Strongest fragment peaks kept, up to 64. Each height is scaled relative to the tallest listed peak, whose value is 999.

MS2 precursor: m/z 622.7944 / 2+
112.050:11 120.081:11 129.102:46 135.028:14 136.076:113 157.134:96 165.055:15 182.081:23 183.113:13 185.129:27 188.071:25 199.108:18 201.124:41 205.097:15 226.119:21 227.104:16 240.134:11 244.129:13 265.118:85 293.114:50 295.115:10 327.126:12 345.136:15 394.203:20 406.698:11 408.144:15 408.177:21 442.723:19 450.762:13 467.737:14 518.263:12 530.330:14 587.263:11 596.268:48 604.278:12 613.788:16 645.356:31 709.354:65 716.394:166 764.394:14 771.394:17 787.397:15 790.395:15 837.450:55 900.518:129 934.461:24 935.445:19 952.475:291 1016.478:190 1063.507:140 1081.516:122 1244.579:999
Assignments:
136.076	imm(Y)
182.081	y1
265.118	a2
293.114	b2
408.144	b3
467.737	b7(2+)
596.268	y4
613.788	p-H2O(2+)
709.354	y5
837.450	y6
934.461	b7
935.445	y7-NH3
952.475	y7
1063.507	b8
1081.516	y8
1244.579	p
Putative IDs:
1) YEDKIREEY (near certain, 99%)
PTMs: none; Precursor mass error: +1.7 ppm; Explained intensity: 65%; Backbone bonds with an ion: 7 of 8; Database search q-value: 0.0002; Species: Homo sapiens; Neutral mass: 1243.574 Da; Order taken from the database: R6-E7

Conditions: The biological source of the sample is Homo sapiens. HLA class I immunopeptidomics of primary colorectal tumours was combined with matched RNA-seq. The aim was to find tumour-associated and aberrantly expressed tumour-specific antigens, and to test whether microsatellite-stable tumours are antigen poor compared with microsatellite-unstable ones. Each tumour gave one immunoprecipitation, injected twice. The sample: material: primary tumor tissue (large intestine); clinical group: colorectal adenocarcinoma; extract: HLA class I peptides (W6/32 immunoprecipitation). No protease was used to prepare these peptides. What were the spectra measured on? Orbitrap Ascend.